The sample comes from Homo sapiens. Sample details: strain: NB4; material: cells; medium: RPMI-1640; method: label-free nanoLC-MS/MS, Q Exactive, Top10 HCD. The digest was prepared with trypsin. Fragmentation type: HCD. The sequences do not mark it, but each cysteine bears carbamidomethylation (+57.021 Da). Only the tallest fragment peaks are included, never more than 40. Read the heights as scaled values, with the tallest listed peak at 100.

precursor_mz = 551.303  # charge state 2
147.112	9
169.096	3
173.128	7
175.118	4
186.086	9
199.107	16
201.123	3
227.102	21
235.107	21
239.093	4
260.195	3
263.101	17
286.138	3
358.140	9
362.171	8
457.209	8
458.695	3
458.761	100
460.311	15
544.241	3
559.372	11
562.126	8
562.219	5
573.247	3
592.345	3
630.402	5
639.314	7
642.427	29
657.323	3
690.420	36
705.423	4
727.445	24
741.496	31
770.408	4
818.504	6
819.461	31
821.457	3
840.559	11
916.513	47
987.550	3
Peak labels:
y(1): 147.112
int AP: 169.096
int SL-CO: 173.128
b(2): 186.086
int PE-CO: 199.107
int SL: 201.123
int PE: 227.102
y(2): 260.195
int PEM: 358.140
int PEMV: 457.209
y(8)^2+: 458.761
y(4): 460.311
int PEMVS: 544.241
int PEMVSL: 657.323
y(6): 690.420
y(7): 819.461
y(8): 916.513
y(9): 987.550
Suggested sequence: (carb)-AAPEMVSLLK
Confidence: 99%
Molecular formula: C48H84N12O15S
Bonds covered: 7 of 9
Protein's organism: Homo sapiens
Precursor neutral mass: 1100.591 Da
Likely interfering peptide: DFVVGALILR, 2+, precursor 551.83. Ions: y(1) 175.118, b(2) 263.101, b(3) 362.171, y(6) 642.427, y(7) 741.496, y(8) 840.559